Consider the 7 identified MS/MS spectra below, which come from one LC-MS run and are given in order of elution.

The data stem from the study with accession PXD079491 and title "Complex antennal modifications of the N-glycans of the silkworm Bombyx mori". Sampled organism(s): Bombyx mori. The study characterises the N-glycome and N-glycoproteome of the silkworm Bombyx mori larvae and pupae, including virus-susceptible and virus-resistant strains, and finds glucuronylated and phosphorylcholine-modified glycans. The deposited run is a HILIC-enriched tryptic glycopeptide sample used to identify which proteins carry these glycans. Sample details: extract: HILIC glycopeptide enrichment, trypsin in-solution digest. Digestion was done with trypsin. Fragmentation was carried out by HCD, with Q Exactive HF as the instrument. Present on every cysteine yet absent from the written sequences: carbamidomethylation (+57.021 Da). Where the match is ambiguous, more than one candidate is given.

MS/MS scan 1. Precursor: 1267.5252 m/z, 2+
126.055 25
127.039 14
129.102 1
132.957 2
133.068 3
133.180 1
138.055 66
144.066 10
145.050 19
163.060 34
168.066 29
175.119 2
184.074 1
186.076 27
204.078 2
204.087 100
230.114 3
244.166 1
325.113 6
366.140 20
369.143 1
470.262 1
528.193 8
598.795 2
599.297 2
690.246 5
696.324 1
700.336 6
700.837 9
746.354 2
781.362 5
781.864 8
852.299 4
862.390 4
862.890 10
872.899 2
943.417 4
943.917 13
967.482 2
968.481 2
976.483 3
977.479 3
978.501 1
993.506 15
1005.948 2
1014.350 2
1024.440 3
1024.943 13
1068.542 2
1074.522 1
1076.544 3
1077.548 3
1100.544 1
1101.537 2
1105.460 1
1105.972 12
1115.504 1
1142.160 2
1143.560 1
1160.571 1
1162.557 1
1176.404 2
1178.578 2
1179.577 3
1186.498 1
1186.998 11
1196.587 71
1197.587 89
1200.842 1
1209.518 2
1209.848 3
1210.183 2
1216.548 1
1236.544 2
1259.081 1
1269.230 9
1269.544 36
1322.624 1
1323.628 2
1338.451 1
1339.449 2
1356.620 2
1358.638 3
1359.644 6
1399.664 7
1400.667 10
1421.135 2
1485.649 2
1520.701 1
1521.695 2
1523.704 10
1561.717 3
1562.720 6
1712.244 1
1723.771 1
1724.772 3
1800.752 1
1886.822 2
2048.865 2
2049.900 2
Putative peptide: TQSALN(+1540.53)MTK (confidence 0.90)
Elemental formula: C98H168N14O60S
Annotation: 129.102 = y_1-H2O; 138.055 = oxonium HexNAc fragment; 144.066 = oxonium HexNAc fragment; 168.066 = oxonium HexNAc-2H2O; 186.076 = oxonium HexNAc-H2O; 204.087 = oxonium HexNAc; 230.114 = b_2; 366.140 = oxonium HexHexNAc; 528.193 = oxonium Hex2HexNAc; 598.795 = Y1²⁺; 700.336 = Y2²⁺; 700.837 = Y2²⁺+i; 746.354 = b_7; 781.362 = Y3²⁺; 781.864 = Y3²⁺+i; 862.390 = Y4²⁺; 943.417 = Y5²⁺; 993.506 = Y0; 1196.587 = Y1; 1197.587 = Y1+i; 1399.664 = Y2; 1400.667 = Y2+i; 1561.717 = Y3; 1723.771 = Y4

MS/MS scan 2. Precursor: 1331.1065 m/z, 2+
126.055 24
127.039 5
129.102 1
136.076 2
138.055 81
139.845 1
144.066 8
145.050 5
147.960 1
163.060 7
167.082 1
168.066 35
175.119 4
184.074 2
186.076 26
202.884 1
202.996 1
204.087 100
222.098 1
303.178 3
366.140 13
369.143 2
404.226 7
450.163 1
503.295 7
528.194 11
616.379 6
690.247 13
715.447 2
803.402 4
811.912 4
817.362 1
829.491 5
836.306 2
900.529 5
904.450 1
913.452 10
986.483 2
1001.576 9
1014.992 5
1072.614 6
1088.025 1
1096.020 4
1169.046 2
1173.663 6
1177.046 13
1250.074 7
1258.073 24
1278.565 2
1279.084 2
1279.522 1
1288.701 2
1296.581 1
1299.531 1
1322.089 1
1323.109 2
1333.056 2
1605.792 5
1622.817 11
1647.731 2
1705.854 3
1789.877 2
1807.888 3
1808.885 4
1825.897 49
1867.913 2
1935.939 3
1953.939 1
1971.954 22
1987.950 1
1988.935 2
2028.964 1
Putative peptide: YGN(+1038.38)DTATANVIVTGAR (confidence 0.90)
Elemental formula: C108H177N23O54
Protein's organism: Bombyx mori
Annotation: 136.076 = immonium Y; 138.055 = oxonium HexNAc fragment; 144.066 = oxonium HexNAc fragment; 168.066 = oxonium HexNAc-2H2O; 175.119 = y_1; 186.076 = oxonium HexNAc-H2O; 204.087 = oxonium HexNAc; 303.178 = y_3; 366.140 = oxonium HexHexNAc; 404.226 = y_4; 450.163 = b_4; 503.295 = y_5; 528.194 = oxonium Hex2HexNAc; 616.379 = y_6; 715.447 = y_7; 811.912 = Y0²⁺; 829.491 = y_8; 900.529 = y_9; 913.452 = Y1²⁺; 986.483 = Y1+Fuc²⁺; 1001.576 = y_10; 1014.992 = Y2²⁺; 1072.614 = y_11; 1088.025 = Y2+Fuc²⁺; 1096.020 = Y3²⁺; 1173.663 = y_12; 1177.046 = Y4²⁺; 1258.073 = Y5²⁺; 1622.817 = Y0; 1825.897 = Y1; 1971.954 = Y1+Fuc; 2028.964 = Y2

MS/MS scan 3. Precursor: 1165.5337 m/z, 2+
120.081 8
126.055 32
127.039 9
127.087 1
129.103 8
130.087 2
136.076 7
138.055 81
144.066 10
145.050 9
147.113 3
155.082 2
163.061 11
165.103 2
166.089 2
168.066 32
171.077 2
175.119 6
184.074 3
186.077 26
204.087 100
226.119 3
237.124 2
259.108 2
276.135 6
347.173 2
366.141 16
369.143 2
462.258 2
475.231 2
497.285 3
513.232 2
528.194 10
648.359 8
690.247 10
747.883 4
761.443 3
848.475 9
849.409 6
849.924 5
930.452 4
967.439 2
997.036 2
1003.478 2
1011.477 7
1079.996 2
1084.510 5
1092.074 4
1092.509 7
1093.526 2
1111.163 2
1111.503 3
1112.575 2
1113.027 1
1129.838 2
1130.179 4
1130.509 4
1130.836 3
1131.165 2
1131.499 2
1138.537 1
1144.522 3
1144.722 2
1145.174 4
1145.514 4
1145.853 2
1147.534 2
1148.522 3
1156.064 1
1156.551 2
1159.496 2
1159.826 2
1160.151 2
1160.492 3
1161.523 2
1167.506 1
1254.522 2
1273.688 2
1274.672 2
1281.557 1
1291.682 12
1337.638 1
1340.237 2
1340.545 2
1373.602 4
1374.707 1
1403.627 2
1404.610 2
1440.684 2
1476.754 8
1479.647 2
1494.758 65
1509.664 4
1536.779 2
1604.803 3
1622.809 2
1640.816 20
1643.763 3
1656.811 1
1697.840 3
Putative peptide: ESN(+1038.38)ISISVDSLK (confidence 0.90)
Elemental formula: C94H160N16O51
Annotation: 129.103 = y_1-H2O; 130.087 = y_1-NH3; 138.055 = oxonium HexNAc fragment; 144.066 = oxonium HexNAc fragment; 147.113 = y_1; 168.066 = oxonium HexNAc-2H2O; 186.077 = oxonium HexNAc-H2O; 204.087 = oxonium HexNAc; 366.141 = oxonium HexHexNAc; 462.258 = y_4; 513.232 = b_5-H2O; 528.194 = oxonium Hex2HexNAc; 648.359 = y_6; 747.883 = Y1²⁺; 761.443 = y_7; 848.475 = y_8; 930.452 = Y3²⁺; 1011.477 = Y4²⁺; 1092.509 = Y5²⁺; 1291.682 = Y0; 1494.758 = Y1; 1640.816 = Y1+Fuc; 1697.840 = Y2

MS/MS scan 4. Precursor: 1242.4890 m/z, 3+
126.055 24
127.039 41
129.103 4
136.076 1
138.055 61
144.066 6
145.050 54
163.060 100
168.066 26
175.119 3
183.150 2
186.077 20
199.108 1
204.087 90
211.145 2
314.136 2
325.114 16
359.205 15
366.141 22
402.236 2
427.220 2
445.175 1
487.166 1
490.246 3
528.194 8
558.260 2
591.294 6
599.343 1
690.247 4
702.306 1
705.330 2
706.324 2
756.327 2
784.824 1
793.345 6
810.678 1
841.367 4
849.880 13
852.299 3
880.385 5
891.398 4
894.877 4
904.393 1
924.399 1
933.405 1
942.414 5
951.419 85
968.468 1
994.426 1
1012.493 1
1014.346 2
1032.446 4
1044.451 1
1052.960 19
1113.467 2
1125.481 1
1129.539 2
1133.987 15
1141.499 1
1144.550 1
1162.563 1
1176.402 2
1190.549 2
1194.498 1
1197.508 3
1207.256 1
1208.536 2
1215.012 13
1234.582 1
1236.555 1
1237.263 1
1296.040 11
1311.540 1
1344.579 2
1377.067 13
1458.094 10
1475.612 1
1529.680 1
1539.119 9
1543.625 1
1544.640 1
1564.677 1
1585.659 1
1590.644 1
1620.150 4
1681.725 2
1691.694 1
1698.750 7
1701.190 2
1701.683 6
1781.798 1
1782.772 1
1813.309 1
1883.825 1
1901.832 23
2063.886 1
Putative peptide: IPTDMFN(+2026.69)SSDTMPSR (confidence 0.90)
Elemental formula: C146H237N21O86S2
Annotation: 138.055 = oxonium HexNAc fragment; 144.066 = oxonium HexNAc fragment; 168.066 = oxonium HexNAc-2H2O; 175.119 = y_1; 183.150 = a_2; 186.077 = oxonium HexNAc-H2O; 199.108 = internal-PT; 204.087 = oxonium HexNAc; 211.145 = b_2; 314.136 = internal-PTD; 359.205 = y_3; 366.141 = oxonium HexHexNAc; 427.220 = b_4; 445.175 = internal-PTDM; 490.246 = y_4; 528.194 = oxonium Hex2HexNAc; 558.260 = b_5; 591.294 = y_5; 702.306 = Y2³⁺; 705.330 = b_6; 706.324 = y_6; 756.327 = Y3³⁺; 784.824 = y_14-NH3²⁺; 849.880 = Y0²⁺; 880.385 = y_8; 951.419 = Y1²⁺; 994.426 = y_9; 1052.960 = Y2²⁺; 1133.987 = Y3²⁺; 1141.499 = y_10; 1215.012 = Y4²⁺; 1296.040 = Y5²⁺; 1585.659 = y_14; 1698.750 = Y0; 1901.832 = Y1

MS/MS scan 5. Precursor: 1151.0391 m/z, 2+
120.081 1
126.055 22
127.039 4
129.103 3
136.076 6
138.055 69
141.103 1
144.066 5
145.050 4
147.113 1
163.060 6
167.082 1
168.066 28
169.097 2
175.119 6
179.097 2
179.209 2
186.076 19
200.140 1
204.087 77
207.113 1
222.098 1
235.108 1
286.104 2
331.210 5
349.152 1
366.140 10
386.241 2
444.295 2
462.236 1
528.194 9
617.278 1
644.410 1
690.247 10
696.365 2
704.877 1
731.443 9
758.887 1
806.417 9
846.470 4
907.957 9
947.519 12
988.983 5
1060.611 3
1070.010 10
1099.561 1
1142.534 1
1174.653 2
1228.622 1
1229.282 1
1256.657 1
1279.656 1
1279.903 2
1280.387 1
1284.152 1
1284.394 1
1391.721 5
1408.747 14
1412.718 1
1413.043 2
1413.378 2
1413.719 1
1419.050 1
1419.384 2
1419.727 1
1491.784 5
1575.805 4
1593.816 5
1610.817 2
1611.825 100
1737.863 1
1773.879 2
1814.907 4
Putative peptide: YAN(+892.32)ITDSSIIGVR (confidence 0.90)
Elemental formula: C95H157N19O46
Annotation: 136.076 = immonium Y; 138.055 = oxonium HexNAc fragment; 144.066 = oxonium HexNAc fragment; 168.066 = oxonium HexNAc-2H2O; 175.119 = y_1; 186.076 = oxonium HexNAc-H2O; 204.087 = oxonium HexNAc; 207.113 = a_2; 235.108 = b_2; 331.210 = y_3; 349.152 = b_3; 366.140 = oxonium HexHexNAc; 444.295 = y_4; 462.236 = b_4; 528.194 = oxonium Hex2HexNAc; 644.410 = y_6; 704.877 = Y0²⁺; 731.443 = y_7; 806.417 = Y1²⁺; 846.470 = y_8; 907.957 = Y2²⁺; 947.519 = y_9; 988.983 = Y3²⁺; 1060.611 = y_10; 1070.010 = Y4²⁺; 1174.653 = y_11; 1408.747 = Y0; 1611.825 = Y1; 1814.907 = Y2

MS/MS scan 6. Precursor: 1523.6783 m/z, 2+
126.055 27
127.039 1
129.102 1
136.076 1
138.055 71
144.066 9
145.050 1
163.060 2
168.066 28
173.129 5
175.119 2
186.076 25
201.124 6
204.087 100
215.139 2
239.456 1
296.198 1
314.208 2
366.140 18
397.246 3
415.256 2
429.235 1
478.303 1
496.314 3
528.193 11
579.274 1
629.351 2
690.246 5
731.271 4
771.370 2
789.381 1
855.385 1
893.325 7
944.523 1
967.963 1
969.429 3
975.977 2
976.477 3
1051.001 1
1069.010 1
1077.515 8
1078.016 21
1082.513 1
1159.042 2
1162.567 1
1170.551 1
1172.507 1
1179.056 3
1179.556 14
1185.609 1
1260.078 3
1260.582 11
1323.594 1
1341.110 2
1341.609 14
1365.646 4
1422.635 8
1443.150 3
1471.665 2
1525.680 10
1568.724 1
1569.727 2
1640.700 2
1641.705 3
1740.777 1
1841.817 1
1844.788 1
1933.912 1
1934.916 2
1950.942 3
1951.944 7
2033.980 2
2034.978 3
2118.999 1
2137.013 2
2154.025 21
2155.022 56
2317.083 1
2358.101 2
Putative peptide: TVLTVDCPWLNFESN(+1095.40)R (confidence 0.90)
Elemental formula: C128H200N26O57S
Protein's organism: Bombyx mori
Annotation: 138.055 = oxonium HexNAc fragment; 144.066 = oxonium HexNAc fragment; 168.066 = oxonium HexNAc-2H2O; 173.129 = a_2; 175.119 = y_1; 186.076 = oxonium HexNAc-H2O; 201.124 = b_2; 204.087 = oxonium HexNAc; 215.139 = internal-LT; 296.198 = b_3-H2O; 314.208 = b_3; 366.140 = oxonium HexHexNAc; 397.246 = b_4-H2O; 415.256 = b_4; 429.235 = internal-LTVD; 496.314 = b_5-H2O; 528.193 = oxonium Hex2HexNAc; 629.351 = b_6; 771.370 = b_7-H2O; 789.381 = b_7; 975.977 = Y0²⁺; 976.477 = Y0²⁺+i; 1077.515 = Y1²⁺; 1162.567 = y_9; 1179.056 = Y2²⁺; 1185.609 = b_10; 1260.078 = Y3²⁺; 1341.110 = Y4²⁺; 1950.942 = Y0; 1951.944 = Y0+i; 2154.025 = Y1

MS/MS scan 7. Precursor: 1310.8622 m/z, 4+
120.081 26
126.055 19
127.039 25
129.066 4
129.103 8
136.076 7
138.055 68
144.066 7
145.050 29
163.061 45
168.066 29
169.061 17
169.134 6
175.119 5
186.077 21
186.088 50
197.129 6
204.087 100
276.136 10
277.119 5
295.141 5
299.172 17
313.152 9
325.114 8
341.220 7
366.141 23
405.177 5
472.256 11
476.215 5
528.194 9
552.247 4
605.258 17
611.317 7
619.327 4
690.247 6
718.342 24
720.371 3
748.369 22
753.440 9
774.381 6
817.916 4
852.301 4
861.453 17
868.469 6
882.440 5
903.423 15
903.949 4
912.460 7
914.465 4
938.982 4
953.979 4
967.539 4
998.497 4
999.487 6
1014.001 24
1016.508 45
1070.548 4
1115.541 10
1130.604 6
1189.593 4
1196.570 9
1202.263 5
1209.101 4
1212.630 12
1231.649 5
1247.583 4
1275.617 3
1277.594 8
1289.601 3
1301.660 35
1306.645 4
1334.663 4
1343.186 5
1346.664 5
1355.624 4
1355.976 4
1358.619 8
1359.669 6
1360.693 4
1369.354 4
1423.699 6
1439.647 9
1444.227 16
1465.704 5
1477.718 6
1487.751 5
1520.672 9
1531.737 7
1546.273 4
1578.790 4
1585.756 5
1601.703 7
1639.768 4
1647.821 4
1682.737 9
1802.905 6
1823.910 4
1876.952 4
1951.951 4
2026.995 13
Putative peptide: GQIPSQYEIPVFQFEIPYFNATYVDHNLITR carrying about 1541 Da of N-glycan of unsettled composition (confidence 0.90)
Annotation: 120.081 = immonium F; 136.076 = immonium Y; 138.055 = oxonium HexNAc fragment; 144.066 = oxonium HexNAc fragment; 168.066 = oxonium HexNAc-2H2O; 169.061 = b_2-NH3; 169.134 = internal-PV-CO; 175.119 = y_1; 186.077 = oxonium HexNAc-H2O; 186.088 = b_2; 197.129 = internal-PV; 204.087 = oxonium HexNAc; 276.136 = internal-FQ; 277.119 = internal-FE; 295.141 = internal-PSQ-H2O; 299.172 = b_3; 313.152 = internal-PSQ; 341.220 = internal-NLI; 366.141 = oxonium HexHexNAc; 405.177 = internal-QFE; 472.256 = internal-PVFQ; 476.215 = internal-PSQY; 528.194 = oxonium Hex2HexNAc; 552.247 = internal-FQFE; 605.258 = internal-PSQYE; 611.317 = b_6; 619.327 = internal-PVFQF; 718.342 = internal-PSQYEI; 748.369 = internal-PVFQFE; 753.440 = y_6; 774.381 = b_7; 868.469 = y_7; 903.423 = b_8; 903.949 = y_15-NH3²⁺; 912.460 = y_15²⁺; 967.539 = y_8; 998.497 = b_9-H2O; 999.487 = b_9-NH3; 1016.508 = b_9; 1130.604 = y_9; 1212.630 = b_11; 1231.649 = y_10; 1301.660 = Y1³⁺; 1369.354 = Y2³⁺; 1487.751 = b_13; 1823.910 = y_15; 1876.952 = b_16